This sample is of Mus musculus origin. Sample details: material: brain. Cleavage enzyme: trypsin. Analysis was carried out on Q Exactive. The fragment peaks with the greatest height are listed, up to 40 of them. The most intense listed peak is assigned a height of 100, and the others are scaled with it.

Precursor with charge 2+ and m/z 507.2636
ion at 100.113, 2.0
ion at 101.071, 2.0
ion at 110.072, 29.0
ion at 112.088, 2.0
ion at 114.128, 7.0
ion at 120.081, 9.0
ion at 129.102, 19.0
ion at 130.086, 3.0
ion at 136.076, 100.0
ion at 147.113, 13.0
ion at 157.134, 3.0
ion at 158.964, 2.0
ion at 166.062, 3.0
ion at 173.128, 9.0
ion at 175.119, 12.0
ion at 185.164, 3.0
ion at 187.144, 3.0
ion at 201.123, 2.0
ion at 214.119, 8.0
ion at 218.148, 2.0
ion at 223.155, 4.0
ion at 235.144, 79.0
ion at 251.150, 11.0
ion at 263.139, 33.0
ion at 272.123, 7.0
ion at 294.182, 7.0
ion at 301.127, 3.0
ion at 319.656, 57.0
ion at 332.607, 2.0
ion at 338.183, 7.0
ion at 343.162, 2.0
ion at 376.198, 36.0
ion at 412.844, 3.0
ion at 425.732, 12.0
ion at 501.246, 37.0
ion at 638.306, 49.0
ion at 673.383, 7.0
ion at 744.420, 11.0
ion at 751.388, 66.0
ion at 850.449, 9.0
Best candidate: YVLHYYR
Assignment confidence: very high
Chemical formula: C50H68N12O11
Calculated mass: 1012.5131 Da
Precursor error: -0.4 ppm
Explained intensity: 81%
Bond coverage: 6 of 6
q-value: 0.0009
Protein: Potassium voltage-gated channel subfamily V member 1 (Kcnv1, Q8BZN2)
Protein's organism: Mus musculus
Stretches of unproven order: none
Ion assignments: 136.076 is imm. Y; 235.144 is a2; 751.388 is y5; 319.656 is y4 2+; 638.306 is y4; 501.246 is y3; 376.198 is y5 2+; 263.139 is b2; 110.072 is imm. H; 175.119 is y1; 425.732 is y6 2+; 251.150 is LH internal; 850.449 is y6; 338.183 is y2; 223.155 is LH-CO internal; 301.127 is HY internal; 112.088 is imm. R-NH3